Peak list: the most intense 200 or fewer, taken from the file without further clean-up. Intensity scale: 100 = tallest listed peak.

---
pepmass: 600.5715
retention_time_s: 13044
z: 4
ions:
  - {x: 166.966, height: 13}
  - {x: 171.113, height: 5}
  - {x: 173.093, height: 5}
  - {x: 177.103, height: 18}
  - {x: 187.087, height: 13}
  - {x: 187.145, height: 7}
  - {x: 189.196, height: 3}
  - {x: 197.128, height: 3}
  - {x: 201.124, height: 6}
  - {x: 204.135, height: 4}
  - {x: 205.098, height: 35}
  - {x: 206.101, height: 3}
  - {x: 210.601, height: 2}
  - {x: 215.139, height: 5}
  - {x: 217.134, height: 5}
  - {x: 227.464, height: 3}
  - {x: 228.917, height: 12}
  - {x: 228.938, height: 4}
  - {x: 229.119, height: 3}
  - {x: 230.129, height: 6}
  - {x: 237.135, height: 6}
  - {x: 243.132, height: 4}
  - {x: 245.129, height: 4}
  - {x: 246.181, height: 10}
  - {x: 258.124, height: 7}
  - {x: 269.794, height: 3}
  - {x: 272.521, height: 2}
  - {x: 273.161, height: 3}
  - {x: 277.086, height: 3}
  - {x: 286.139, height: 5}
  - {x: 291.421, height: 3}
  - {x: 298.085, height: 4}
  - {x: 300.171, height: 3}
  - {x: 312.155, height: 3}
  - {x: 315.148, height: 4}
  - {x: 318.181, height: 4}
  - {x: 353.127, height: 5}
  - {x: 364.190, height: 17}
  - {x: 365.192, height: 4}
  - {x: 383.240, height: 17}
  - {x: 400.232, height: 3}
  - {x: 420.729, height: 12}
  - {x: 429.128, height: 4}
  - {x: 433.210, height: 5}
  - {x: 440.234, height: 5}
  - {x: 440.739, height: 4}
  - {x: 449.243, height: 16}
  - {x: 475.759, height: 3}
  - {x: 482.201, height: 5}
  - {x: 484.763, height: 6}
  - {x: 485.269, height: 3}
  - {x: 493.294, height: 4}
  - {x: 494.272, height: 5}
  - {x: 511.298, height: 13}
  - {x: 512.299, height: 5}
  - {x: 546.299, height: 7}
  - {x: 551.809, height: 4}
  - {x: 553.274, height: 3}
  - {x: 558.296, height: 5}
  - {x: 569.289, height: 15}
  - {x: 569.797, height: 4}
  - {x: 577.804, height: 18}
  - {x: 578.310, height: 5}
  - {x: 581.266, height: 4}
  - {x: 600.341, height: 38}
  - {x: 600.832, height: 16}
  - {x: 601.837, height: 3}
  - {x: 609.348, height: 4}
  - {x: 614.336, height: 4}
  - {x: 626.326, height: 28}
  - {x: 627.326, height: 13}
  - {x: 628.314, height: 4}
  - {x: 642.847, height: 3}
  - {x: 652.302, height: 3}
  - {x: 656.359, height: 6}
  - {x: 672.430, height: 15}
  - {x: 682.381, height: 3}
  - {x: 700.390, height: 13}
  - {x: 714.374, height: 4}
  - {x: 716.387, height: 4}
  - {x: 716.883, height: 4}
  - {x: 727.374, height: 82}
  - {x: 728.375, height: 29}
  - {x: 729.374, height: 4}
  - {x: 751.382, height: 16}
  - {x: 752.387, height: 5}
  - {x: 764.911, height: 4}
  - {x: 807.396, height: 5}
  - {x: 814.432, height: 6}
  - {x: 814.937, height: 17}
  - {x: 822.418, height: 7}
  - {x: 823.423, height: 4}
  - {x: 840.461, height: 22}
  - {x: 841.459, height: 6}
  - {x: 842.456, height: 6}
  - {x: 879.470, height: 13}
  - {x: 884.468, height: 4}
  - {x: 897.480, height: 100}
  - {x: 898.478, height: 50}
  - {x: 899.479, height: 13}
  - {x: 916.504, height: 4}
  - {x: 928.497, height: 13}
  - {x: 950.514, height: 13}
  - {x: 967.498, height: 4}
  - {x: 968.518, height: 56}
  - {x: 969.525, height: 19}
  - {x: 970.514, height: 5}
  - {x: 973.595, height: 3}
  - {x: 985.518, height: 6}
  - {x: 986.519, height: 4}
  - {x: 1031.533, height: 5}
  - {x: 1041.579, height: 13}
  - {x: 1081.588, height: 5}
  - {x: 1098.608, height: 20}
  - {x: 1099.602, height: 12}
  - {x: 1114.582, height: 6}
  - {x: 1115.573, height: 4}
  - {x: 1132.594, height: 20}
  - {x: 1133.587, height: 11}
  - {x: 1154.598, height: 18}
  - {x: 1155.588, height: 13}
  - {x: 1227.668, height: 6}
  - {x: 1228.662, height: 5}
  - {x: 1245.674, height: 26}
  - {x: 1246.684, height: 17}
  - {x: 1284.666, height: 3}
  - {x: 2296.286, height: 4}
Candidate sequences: {"FGLDLKLEDTLWAGLTDQHVK": "99%"}
Modifications: none
Calculated monoisotopic mass: 2398.2533 Da
Matched intensity: 69%
Bond coverage: 16 of 20
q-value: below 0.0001
Organism: Mus musculus
Precursor neutral mass: 2398.257 Da
Stretches of unproven order: F1-G2, K6-E8, V20-K21
Identified fragments: y8 = 897.480; y6 = 727.374; y9 = 968.518; y8 isotope = 898.478; b2 = 205.098; y6 isotope = 728.375; y5 = 626.326; b11 = 1245.674; y7 = 840.461; b10 = 1132.594; y9 isotope = 969.525; y10 = 1154.598; y10(2+) = 577.804; a2 = 177.103; y6(2+) = 364.190; b11 isotope = 1246.684; y3 = 383.240; y8(2+) = 449.243; y10-NH3(2+) = 569.289; b2-H2O = 187.087; y8-H2O = 879.470; y9-H2O = 950.514; y8 2nd isotope = 899.479; y4 = 511.298; y5 isotope = 627.326; y7(2+) = 420.729; y2 = 246.181; internal-WA = 258.124; b5 = 546.299; internal-TL-CO = 187.145; b10-H2O = 1114.582; y9(2+) = 484.763; internal-HV = 237.135; y17(3+) = 656.359; y7 2nd isotope = 842.456; b11-H2O = 1227.668; internal-LD-CO = 201.124; internal-WA-CO = 230.129; y7 isotope = 841.459; internal-GLD = 286.139; b4 = 433.210; y4 isotope = 512.299; internal-TL = 215.139; b11-H2O isotope = 1228.662; internal-TDQH = 482.201; b9 = 1031.533; internal-GL = 171.113; y8-H2O(2+) = 440.234; y10(2+) isotope = 578.310; y4-NH3 = 494.272; y8-H2O(2+) isotope = 440.739; y6 2nd isotope = 729.374; b12(2+) = 716.387; internal-QHV = 365.192; b3 = 318.181; b8 = 916.504; internal-WAG = 315.148; y6(3+) = 243.132; b11-H2O(2+) = 614.336; b12(2+) isotope = 716.883; b3-H2O = 300.171; y9-H2O(2+) = 475.759; y9(2+) isotope = 485.269; internal-TL-H2O = 197.128; b2 isotope = 206.101; internal-LD = 229.119

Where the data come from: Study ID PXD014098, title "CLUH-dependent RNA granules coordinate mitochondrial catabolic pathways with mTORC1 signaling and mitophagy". In terms of species, the sample is from Mus musculus. Conditions of this sample: material: primary hepatocytes; genotype: liver-specific Cluh knockout. Digestion was done with trypsin. Acquired on Q Exactive with HCD.